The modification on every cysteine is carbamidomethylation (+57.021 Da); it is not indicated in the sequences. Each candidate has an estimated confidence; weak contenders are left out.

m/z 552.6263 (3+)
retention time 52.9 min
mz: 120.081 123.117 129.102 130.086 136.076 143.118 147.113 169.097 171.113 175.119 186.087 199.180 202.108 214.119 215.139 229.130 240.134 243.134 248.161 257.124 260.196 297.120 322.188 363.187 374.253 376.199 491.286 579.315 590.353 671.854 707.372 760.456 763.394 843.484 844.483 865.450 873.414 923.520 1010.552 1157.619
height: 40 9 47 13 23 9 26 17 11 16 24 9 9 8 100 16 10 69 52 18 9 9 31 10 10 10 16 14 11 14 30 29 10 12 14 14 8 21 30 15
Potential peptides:
1. LEAGGAFSYGLVKDTK	99%
Modifications: none | Formula: C75H118N18O24 | Error: +0.3 ppm | Explained intensity: 74% | Bonds covered: 11 of 15 | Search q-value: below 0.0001 | Protein: non-specific serine/threonine protein kinase (Esi_0060_0082, D8LQT3) | Protein positions: 227-242 | Species: Ectocarpus siliculosus | Precursor neutral mass: 1654.857 Da
Assigned peaks: 215.14 a2, 243.13 b2, 248.16 y2, 129.10 y1-18, 120.08 F immonium, 707.37 y14^2, 1010.55 y9, 760.46 y7, 147.11 y1, 186.09 internal-AGG, 136.08 Y immonium, 923.52 y8, 257.12 internal-AGGA, 491.29 y4, 1157.62 y10, 671.85 y13^2, 579.32 y10^2, 130.09 y1-17, 590.35 y5, 171.11 internal-GL, 363.19 y3, 143.12 internal-GL-28

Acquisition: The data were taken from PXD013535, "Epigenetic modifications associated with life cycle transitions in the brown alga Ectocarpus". The sample analysed here came from Ectocarpus siliculosus. Experimental condition: strain: Ec32; material: histones from isolated nuclei; extract: acid-extracted histones, SDS-PAGE gel band, protease digest. Proteins were cut into peptides with trypsin. The instrument was Q Exactive HF-X, and the fragmentation method was HCD.